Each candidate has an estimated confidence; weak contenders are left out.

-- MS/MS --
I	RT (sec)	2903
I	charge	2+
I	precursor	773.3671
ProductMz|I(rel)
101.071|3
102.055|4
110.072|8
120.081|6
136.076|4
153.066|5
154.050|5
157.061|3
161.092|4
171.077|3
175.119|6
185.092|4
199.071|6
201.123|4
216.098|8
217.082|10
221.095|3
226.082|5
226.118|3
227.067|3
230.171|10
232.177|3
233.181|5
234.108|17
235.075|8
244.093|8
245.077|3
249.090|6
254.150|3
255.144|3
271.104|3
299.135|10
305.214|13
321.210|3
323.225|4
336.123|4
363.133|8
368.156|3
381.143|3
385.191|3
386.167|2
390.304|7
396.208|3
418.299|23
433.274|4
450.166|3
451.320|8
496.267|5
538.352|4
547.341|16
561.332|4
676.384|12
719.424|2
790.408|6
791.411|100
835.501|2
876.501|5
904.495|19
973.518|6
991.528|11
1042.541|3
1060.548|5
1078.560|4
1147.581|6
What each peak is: 234.11 -> y2 +TN, 381.14 -> y3 +M(+15.99), 418.30 -> b1 +(+304.21)-L, 547.34 -> b2 +E, 676.38 -> b3 +E, 791.41 -> b4 +D, 904.50 -> b5 +I, 991.53 -> b6 +S, 1078.56 -> b7 +S, 216.10 -> y2-H2O, 217.08 -> y2-NH3, 363.13 -> y3-H2O, 450.17 -> y4-H2O, 973.52 -> b6-H2O, 1060.55 -> b7-H2O, 1147.58 -> b8-H2O, 390.30 -> a1, 876.50 -> a5, 201.12 -> internal IS, 221.10 -> internal M(+15.99)T-CO, 227.07 -> internal ED-H2O, 235.08 -> internal SM(+15.99), 245.08 -> internal ED, 249.09 -> internal M(+15.99)T, 336.12 -> internal SM(+15.99)T, 102.06 -> Imm-E, 305.21 -> cleaved tag
Sequence: (+304.21)-LEEDISSSM(+15.99)TN (99%)
PTMs: a TMTpro tag on the N-terminus and oxidation on M9
Share of listed intensity explained: 65%
Bonds covered: 9 of 10
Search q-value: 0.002
Organism: Homo sapiens
Precursor neutral mass: 1544.720 Da
Order not shown by the fragments: T10-N11

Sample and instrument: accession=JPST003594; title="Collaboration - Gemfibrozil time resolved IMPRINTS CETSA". Taxonomy: Homo sapiens. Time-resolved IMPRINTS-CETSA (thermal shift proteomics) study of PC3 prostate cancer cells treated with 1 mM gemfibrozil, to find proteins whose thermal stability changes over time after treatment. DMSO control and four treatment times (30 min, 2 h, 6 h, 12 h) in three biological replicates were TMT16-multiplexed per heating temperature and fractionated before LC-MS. Conditions of this sample: strain: PC3; fraction: 18. Proteolytic enzyme: trypsin. The measurements used Q Exactive as the mass spectrometer and HCD for fragmentation.